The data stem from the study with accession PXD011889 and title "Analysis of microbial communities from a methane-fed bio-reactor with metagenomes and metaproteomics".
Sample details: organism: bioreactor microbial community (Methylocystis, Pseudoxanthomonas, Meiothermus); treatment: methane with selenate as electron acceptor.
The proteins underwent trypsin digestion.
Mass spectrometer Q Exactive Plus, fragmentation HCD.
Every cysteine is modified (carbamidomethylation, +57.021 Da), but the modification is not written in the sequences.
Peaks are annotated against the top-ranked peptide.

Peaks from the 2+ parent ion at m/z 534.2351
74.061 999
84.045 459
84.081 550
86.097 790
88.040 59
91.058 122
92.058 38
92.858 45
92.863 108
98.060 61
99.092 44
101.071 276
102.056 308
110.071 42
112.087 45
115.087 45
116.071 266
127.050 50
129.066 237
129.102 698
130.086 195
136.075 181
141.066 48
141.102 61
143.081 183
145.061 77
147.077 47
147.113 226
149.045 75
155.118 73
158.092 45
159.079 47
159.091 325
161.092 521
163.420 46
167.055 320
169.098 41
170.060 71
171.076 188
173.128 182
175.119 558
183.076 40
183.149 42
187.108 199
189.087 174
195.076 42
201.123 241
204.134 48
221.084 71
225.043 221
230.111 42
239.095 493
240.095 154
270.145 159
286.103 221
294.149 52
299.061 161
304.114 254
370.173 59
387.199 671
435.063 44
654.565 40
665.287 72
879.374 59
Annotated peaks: 175.119 y1+ +R, 387.199 y3+ +PD, 665.287 y5+ +YD, 189.087 b2+ +TS, 304.114 b3+ +D, 158.092 y1-NH3+, 370.173 y3-NH3+, 171.076 b2-H2O+, 286.103 b3-H2O+, 74.061 a1+, 161.092 a2+, 88.040 immonium D, 112.087 immonium R-NH3, 136.075 immonium Y
Putative IDs:
1. TSDVYDPDR - 95%
Mods: none
Error: -1.0 ppm
Bonds covered: 5 of 8
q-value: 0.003
Order taken from the database: T1-S2, Y5-D6, P7-D8